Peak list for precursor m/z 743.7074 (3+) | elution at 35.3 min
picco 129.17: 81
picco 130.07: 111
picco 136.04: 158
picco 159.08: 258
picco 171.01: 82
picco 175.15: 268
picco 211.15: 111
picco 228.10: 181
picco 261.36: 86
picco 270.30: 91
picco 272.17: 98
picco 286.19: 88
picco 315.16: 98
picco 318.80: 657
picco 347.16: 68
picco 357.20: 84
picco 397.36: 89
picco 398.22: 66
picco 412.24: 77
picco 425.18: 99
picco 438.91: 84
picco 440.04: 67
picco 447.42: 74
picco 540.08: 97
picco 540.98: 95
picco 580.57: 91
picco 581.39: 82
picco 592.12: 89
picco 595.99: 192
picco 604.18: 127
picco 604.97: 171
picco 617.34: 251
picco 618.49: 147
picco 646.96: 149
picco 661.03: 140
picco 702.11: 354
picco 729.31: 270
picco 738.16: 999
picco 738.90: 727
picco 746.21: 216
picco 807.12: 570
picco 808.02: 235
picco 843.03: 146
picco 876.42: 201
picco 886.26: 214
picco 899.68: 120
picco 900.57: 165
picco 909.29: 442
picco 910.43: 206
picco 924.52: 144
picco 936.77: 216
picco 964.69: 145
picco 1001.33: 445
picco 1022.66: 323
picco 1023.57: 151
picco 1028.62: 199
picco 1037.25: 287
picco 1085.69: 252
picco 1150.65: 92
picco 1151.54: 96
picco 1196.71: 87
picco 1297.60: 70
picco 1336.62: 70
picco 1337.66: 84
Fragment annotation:
175.15: y1
617.34: y4
746.21: y5
909.29: y6
1022.66: y7
1150.65: y8
1336.62: y9
1001.33: y15^2+
1037.25: y16^2+
228.10: b2
261.36: b4^2+
318.80: b5^2+
447.42: b8^2+
604.18: b10^2+
661.03: b11^2+
807.12: b13^2+
286.19: y2-17
729.31: y5-17
211.15: b2-17
129.17: a1
136.04: imm Y
159.08: imm W
910.43: y6 M+1
1023.57: y7 M+1
Best hit: RAHRDGTVWQLYEWQQR
Posterior probability: 0.99
Lower-ranked matches: none
Monoisotopic mass: 2228.0988 Da
Mass error: +0.7 ppm
Matched intensity: 45%
Backbone bonds with an ion: 11 of 16
Source protein: Pleckstrin homology domain-containing family A member 7 (Plekha7, Q3UIL6)
Taxon: Mus musculus
Measured neutral mass: 2228.100 Da

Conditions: The sample was taken from Mus musculus. Experimental condition: strain: TX1072 female embryonic stem cell line or derived clone; material: embryonic stem cell nuclear extract; extract: anti-FLAG immunoprecipitation, on-bead digest. The peptides result from digestion with trypsin. Data were collected with HCD fragmentation on Orbitrap Fusion. Fragment m/z values are accurate only to about 0.5.